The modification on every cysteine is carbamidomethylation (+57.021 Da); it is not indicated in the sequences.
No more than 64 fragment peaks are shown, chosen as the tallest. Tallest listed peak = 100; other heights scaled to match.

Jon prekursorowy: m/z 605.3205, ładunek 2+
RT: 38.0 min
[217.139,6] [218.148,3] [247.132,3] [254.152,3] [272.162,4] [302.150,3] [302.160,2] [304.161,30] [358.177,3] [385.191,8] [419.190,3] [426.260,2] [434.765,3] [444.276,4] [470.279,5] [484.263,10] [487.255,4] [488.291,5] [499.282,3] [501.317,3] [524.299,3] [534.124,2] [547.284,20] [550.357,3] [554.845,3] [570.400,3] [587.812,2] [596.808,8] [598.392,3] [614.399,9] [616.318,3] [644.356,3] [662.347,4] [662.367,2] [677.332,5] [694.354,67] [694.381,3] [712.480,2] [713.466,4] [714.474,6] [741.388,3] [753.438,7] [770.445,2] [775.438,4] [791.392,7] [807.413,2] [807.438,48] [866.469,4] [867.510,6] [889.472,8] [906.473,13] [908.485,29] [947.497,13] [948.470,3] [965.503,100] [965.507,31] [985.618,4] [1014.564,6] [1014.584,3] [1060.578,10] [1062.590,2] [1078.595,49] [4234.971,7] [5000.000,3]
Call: MLGTLFKDER - 99%
Calculated monoisotopic mass: 1208.6223 Da
Error: +3.4 ppm
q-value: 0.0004
Measured neutral mass: 1208.626 Da
Order taken from the database: E9-R10
Ions assigned: 694.354 is y5, 1078.595 is y9, 807.438 is y6, 965.507 is y8, 304.161 is y2, 908.485 is y7, 547.284 is y4, 906.473 is b8, 947.497 is y8-H2O, 1060.578 is y9-H2O, 385.191 is b4-H2O, 596.808 is prec-NH3++, 217.139 is a2, 677.332 is y5-NH3, 272.162 is internal LGT, 948.470 is y8-NH3, 302.150 is b3, 254.152 is internal LGT-H2O, 419.190 is y3

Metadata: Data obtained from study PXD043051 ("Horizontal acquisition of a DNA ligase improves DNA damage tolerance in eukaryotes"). Material from Adineta vaga was analysed. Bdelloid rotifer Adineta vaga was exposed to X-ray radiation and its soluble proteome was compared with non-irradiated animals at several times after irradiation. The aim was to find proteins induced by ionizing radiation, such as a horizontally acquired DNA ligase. The digesting enzyme was trypsin. MS used: timsTOF Pro.